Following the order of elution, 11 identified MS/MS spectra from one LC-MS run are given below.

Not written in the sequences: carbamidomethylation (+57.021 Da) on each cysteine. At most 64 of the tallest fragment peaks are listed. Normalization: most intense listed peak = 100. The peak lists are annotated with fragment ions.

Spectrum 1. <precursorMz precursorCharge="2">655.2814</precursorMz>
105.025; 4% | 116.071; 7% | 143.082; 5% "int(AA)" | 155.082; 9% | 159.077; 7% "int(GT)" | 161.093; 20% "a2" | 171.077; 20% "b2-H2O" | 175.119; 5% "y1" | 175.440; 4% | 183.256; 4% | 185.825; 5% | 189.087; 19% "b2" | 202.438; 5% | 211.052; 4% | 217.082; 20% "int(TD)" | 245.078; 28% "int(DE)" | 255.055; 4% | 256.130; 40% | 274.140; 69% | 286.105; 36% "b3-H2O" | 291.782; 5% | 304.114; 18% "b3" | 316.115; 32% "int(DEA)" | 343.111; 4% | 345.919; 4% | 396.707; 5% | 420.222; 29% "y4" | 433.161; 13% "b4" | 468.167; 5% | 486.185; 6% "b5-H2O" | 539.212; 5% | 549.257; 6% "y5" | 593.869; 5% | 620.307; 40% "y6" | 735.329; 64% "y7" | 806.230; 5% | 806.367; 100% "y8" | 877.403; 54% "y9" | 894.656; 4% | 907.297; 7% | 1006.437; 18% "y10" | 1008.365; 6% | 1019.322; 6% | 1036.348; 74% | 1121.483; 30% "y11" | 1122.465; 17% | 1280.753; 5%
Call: STDEAADAESGTR [99%]
PTMs: none | Explained intensity: 65% | Backbone bonds with an ion: 9 of 12 | Source protein: CDKN2A-interacting protein (CDKN2AIP, Q9NXV6) | Residues whose order the peaks leave open: S1-T2, S10-T12

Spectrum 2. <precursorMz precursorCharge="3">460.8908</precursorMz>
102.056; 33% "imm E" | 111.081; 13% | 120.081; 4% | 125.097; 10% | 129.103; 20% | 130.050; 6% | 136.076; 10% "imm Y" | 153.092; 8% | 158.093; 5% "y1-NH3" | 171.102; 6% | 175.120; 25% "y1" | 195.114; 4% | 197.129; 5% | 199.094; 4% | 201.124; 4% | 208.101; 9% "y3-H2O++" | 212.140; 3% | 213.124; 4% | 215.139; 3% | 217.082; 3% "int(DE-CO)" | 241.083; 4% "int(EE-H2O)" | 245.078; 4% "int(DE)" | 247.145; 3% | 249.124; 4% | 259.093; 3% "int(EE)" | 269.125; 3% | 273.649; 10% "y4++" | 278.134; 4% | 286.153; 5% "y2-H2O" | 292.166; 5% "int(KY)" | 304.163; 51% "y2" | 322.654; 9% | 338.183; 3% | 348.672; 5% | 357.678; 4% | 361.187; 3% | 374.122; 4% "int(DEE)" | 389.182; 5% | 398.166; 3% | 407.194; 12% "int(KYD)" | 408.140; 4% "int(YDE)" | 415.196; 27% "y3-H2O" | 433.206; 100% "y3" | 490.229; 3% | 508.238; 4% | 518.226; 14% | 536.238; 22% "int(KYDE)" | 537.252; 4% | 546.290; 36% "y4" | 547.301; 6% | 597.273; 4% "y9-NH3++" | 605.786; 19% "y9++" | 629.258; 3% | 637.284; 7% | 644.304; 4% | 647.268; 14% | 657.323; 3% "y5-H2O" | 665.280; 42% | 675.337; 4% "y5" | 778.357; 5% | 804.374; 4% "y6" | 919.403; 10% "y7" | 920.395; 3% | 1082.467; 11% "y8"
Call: (+42.01)-KKYDEELEER [90%]
PTMs: acetylation on the N-terminus | Explained intensity: 63% | Backbone bonds with an ion: 9 of 9 | Source protein: Transgelin (TAGLN, Q01995) | Residues whose order the peaks leave open: none

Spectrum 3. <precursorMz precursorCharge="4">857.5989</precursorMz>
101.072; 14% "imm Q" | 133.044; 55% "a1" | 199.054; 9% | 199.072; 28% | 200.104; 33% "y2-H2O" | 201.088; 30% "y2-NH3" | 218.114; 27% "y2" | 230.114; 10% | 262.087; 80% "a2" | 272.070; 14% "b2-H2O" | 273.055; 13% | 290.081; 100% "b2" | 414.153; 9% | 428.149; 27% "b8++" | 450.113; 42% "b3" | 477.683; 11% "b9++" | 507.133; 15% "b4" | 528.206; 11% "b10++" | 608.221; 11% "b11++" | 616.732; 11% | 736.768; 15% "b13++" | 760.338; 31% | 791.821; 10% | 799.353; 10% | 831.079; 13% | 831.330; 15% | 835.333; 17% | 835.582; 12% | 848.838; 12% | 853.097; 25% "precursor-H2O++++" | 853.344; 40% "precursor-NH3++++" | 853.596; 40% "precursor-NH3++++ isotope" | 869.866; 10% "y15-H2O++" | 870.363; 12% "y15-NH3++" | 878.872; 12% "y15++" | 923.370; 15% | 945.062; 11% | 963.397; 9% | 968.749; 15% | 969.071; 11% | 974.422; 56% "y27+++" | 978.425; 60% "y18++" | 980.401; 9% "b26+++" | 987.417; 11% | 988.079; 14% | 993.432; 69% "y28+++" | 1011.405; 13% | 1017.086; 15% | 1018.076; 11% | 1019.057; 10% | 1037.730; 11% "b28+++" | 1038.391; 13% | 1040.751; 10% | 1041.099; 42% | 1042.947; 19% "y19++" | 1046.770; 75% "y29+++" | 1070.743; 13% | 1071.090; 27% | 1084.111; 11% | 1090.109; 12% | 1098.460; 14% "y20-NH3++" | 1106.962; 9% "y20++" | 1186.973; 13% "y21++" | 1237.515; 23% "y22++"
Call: CECGPGGHVTCQEGAACGPHEECRLEDGVQA [90%]
PTMs: only the fixed ones | Explained intensity: 68% | Backbone bonds with an ion: 13 of 30 | Source protein: IgGFc-binding protein (FCGBP, Q9Y6R7) | Residues whose order the peaks leave open: C1-E2, P5-H8, G14-A16, C17-E26, D27-G28, Q30-A31

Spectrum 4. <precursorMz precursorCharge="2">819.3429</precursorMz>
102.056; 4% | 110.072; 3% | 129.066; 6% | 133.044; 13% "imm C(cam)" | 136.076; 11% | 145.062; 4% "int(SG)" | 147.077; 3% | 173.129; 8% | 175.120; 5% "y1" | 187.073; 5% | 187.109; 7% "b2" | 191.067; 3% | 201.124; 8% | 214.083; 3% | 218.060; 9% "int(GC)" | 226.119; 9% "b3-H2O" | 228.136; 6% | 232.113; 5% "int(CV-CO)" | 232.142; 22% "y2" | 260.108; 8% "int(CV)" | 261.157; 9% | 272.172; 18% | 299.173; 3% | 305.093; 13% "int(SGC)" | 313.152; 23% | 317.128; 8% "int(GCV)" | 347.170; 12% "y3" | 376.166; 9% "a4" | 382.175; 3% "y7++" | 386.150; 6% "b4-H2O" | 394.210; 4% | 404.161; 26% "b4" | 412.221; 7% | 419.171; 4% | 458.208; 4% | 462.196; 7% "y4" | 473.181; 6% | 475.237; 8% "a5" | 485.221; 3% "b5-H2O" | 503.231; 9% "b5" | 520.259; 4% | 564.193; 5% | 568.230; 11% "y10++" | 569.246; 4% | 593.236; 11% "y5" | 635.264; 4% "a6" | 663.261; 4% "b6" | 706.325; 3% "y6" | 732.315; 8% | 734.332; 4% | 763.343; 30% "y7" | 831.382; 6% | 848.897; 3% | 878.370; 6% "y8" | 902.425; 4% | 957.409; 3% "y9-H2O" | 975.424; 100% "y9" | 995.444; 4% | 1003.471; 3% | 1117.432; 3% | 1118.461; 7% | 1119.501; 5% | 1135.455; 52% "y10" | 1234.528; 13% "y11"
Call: VSGCVCPDGLMDDGR [99%]
PTMs: only the fixed ones | Explained intensity: 68% | Backbone bonds with an ion: 12 of 14 | Source protein: Mucin-2 (MUC2, Q02817) | Residues whose order the peaks leave open: V1-S2, G3-C4

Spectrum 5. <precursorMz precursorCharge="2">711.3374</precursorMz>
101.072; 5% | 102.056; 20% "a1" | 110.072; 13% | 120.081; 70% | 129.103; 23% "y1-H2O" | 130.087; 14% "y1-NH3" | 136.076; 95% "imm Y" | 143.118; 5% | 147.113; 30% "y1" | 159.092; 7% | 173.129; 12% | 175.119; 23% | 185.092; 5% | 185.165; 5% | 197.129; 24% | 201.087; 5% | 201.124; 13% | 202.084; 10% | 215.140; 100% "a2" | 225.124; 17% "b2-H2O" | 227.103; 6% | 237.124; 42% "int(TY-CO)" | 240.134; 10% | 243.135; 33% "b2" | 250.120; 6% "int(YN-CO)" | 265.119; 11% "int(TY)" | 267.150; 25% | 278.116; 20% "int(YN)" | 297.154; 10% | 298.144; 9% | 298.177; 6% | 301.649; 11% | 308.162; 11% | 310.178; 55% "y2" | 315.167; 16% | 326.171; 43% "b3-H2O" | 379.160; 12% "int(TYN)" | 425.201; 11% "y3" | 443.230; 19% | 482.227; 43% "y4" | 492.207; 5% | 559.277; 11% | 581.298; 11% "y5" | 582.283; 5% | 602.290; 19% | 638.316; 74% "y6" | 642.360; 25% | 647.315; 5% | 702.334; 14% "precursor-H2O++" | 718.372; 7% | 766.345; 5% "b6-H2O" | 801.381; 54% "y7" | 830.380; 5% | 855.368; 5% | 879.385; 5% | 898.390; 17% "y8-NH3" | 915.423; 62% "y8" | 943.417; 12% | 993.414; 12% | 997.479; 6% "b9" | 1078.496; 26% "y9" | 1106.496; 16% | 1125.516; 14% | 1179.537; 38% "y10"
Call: ELTYNYGVGDYK [99%]
PTMs: none | Explained intensity: 65% | Backbone bonds with an ion: 10 of 11 | Source protein: Glyoxalase domain-containing protein 4 (GLOD4, Q9HC38) | Residues whose order the peaks leave open: E1-L2

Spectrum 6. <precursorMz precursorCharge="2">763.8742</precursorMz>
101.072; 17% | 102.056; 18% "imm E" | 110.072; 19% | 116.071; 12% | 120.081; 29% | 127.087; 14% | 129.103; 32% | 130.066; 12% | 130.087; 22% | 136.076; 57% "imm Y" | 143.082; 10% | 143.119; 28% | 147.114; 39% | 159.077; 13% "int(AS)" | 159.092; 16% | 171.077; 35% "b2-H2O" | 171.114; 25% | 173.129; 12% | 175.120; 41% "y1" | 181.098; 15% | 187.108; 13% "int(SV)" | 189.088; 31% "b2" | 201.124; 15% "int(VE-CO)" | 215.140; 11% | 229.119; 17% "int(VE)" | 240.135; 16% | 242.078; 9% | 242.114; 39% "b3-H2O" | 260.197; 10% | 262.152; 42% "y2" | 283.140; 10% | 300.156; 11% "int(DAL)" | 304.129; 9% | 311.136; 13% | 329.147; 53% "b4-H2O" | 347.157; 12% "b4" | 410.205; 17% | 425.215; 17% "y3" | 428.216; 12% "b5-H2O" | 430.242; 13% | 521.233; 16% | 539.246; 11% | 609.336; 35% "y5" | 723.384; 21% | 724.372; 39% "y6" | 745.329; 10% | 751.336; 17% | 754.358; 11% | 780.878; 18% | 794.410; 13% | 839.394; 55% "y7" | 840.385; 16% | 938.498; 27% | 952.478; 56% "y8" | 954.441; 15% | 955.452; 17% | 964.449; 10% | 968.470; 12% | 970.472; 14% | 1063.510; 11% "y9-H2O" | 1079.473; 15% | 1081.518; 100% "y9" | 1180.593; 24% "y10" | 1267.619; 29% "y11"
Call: STASVEIDDALYSR [99%]
PTMs: none | Explained intensity: 54% | Backbone bonds with an ion: 11 of 13 | Source protein: Ubiquitin-like modifier-activating enzyme 6 (UBA6, A0AVT1) | Residues whose order the peaks leave open: S1-T2, A10-L11

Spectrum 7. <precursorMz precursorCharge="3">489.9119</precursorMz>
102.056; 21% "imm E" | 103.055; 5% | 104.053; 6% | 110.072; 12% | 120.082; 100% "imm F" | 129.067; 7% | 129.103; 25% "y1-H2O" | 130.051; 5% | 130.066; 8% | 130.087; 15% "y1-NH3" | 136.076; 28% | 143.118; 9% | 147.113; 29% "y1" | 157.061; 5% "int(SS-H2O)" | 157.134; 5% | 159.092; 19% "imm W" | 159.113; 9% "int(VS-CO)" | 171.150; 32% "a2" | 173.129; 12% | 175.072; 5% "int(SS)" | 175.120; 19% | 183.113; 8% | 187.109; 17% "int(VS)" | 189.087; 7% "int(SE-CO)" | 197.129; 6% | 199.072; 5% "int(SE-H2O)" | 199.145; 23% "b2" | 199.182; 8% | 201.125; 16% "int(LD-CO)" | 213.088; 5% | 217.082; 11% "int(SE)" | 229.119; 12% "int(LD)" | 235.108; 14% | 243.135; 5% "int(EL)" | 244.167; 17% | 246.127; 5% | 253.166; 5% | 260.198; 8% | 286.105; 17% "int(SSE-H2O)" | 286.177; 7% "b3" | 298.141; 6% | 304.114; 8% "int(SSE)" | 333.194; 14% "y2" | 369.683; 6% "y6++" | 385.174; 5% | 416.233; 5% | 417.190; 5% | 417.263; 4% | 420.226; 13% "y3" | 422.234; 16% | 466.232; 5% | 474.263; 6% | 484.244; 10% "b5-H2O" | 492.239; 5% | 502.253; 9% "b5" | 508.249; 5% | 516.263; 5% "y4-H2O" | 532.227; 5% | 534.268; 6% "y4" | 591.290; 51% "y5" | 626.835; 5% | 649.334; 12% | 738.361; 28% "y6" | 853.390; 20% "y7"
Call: VVSSELDFGNSWK [99%]
PTMs: none | Explained intensity: 67% | Backbone bonds with an ion: 10 of 12 | Source protein: Mucin-2 (MUC2, Q02817) | Residues whose order the peaks leave open: S4-E5

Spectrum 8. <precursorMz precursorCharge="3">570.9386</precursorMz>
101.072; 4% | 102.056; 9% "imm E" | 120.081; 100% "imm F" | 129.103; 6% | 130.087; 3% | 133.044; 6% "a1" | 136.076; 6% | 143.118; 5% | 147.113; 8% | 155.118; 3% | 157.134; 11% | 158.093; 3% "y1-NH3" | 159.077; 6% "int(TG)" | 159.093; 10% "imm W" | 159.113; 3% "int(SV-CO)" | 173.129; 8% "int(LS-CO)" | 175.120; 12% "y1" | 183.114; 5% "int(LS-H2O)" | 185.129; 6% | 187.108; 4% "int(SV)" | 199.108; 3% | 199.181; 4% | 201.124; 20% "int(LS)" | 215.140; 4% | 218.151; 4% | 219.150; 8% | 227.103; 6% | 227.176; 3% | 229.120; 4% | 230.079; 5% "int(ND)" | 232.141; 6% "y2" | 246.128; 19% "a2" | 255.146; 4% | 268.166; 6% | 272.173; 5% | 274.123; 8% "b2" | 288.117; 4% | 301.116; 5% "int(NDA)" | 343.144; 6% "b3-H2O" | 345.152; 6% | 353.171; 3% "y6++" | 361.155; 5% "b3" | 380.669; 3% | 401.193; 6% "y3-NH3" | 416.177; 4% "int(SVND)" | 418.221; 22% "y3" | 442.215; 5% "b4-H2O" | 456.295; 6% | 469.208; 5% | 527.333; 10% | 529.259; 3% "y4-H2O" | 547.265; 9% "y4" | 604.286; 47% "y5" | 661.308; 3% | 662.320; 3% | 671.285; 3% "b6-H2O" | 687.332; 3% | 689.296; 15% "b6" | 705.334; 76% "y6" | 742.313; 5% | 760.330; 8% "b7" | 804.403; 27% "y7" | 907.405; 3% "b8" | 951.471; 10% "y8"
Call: CLSVNDAFVTGEWGR [99%]
PTMs: only the fixed ones | Explained intensity: 76% | Backbone bonds with an ion: 11 of 14 | Source protein: Peroxiredoxin-5, mitochondrial (PRDX5, P30044) | Residues whose order the peaks leave open: C1-L2, V4-D6

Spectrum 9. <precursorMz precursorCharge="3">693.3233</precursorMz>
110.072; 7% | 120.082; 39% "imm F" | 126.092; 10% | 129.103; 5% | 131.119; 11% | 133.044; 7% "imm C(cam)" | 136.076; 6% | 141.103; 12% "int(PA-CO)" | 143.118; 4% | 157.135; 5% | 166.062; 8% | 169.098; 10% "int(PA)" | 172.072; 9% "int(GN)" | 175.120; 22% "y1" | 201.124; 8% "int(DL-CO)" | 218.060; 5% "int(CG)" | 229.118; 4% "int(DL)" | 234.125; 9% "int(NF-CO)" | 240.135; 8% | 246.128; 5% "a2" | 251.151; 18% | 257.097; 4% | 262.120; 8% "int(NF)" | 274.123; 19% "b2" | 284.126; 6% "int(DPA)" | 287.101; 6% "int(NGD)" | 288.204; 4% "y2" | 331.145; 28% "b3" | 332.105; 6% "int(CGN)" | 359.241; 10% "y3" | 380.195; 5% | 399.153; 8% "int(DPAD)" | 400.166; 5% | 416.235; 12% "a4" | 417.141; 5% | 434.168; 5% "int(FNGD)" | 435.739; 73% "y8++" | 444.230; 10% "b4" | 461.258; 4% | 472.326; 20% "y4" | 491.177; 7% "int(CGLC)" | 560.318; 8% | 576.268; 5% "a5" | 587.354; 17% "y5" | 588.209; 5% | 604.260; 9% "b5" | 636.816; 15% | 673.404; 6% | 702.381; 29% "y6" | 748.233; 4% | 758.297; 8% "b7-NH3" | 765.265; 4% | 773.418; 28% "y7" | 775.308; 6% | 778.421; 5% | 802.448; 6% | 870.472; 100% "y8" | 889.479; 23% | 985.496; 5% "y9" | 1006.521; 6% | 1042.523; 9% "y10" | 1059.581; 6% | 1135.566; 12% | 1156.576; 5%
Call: LCGLCGNFNGDPADDLALR [99%]
PTMs: only the fixed ones | Explained intensity: 72% | Backbone bonds with an ion: 14 of 18 | Source protein: IgGFc-binding protein (FCGBP, Q9Y6R7) | Residues whose order the peaks leave open: L1-C2, G6-N9

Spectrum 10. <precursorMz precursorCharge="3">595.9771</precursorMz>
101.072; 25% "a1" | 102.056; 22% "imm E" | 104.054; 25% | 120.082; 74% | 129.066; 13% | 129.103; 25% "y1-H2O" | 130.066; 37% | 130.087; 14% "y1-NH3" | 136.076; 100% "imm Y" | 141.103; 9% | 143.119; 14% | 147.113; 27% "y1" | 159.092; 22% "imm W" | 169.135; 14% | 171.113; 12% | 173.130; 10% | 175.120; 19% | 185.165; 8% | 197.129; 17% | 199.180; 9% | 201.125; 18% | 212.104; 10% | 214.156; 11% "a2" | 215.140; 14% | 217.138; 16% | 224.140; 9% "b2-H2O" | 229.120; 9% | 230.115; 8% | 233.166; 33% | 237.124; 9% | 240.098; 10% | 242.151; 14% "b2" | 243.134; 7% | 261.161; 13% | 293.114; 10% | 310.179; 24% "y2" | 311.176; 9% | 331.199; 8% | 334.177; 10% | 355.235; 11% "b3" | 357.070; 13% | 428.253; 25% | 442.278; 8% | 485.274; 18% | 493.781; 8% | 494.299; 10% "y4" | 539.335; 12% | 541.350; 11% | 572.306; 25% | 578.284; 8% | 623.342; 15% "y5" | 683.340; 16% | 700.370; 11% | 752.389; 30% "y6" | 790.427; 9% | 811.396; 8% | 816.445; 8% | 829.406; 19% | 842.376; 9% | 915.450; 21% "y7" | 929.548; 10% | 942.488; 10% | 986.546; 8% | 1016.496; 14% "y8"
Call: QLIWTQTYEEALYK [99%]
PTMs: none | Explained intensity: 37% | Backbone bonds with an ion: 9 of 13 | Source protein: Anterior gradient protein 2 homolog (AGR2, O95994) | Residues whose order the peaks leave open: Q1-L2, W4-Q6, A11-L12

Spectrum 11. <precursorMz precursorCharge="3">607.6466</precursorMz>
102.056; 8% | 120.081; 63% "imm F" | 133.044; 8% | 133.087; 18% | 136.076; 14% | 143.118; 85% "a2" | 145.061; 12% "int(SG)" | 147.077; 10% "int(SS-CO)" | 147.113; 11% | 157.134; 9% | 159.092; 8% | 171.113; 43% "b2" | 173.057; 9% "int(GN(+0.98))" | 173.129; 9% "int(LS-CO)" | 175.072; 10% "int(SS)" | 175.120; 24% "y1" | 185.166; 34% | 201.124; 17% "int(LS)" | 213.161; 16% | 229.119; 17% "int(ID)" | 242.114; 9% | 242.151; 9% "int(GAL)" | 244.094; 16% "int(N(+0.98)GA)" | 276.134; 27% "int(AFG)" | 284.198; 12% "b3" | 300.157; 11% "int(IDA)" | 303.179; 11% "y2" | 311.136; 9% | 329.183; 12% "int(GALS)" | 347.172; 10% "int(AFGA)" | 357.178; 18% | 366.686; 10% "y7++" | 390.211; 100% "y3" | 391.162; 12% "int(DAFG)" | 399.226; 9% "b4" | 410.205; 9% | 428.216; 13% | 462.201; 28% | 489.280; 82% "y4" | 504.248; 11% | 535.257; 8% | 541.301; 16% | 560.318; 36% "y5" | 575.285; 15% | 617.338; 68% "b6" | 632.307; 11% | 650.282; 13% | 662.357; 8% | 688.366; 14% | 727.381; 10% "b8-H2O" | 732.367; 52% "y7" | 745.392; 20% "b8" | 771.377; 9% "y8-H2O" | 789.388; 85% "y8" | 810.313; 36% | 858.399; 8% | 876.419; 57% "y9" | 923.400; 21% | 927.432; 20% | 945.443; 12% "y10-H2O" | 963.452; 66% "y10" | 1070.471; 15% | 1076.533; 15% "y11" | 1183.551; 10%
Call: GLIDAFGALSSGN(+0.98)GAVSQR [99%]
PTMs: deamidation on N13 | Explained intensity: 72% | Backbone bonds with an ion: 14 of 18 | Source protein: Calcium-activated chloride channel regulator 1 (CLCA1, A8K7I4) | Residues whose order the peaks leave open: G1-L2, A5-F6, G7-A8, N13-G14

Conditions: Sample species: Homo sapiens. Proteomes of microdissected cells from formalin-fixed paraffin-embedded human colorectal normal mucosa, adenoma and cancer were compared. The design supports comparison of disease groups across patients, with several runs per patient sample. Experimental condition: material: colorectal tissue, microdissected cells (FFPE); clinical group: adenoma. The spectra were recorded with HCD fragmentation.